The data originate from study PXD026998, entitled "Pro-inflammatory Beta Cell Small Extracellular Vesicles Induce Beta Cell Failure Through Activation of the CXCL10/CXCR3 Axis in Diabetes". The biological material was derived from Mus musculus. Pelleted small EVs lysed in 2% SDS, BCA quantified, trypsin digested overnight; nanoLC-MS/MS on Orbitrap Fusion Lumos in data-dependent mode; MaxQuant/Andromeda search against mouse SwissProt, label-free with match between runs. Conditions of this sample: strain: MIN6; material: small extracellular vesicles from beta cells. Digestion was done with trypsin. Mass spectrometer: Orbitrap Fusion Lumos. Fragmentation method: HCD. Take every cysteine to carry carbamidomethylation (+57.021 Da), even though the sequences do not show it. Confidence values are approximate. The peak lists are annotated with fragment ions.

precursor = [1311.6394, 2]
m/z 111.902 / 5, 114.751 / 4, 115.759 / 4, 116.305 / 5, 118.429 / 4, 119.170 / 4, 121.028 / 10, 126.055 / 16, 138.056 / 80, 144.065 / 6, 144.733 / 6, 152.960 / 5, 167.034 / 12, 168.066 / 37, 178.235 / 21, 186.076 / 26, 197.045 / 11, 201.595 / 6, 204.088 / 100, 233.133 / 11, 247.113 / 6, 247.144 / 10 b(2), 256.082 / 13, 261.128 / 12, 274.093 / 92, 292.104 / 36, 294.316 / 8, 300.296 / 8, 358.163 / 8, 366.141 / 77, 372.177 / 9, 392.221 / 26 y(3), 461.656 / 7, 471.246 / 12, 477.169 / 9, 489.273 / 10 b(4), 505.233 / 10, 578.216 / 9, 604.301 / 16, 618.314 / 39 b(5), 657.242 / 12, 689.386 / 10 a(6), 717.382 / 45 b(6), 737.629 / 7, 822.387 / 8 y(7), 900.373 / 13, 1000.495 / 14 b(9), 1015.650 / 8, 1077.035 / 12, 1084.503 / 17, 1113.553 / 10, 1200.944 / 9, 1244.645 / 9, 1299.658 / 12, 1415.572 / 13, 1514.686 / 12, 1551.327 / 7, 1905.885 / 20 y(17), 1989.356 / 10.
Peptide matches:
1. FVIEEVPGELMQEDLATDDVM(ox)LL | strong, 90%
Mods: oxidation on M21
Molecular formula: C115H184N24O41S2
Calculated monoisotopic mass: 2621.2492 Da
Mass error: +5.7 ppm
Intensity explained: 18%
Backbone bonds with an ion: 7 of 22
Measured neutral mass: 2621.264 Da
Order not shown by the fragments: F1-V2, I3-E4, P7-E9, L10-A16, T17-V20, M21-L23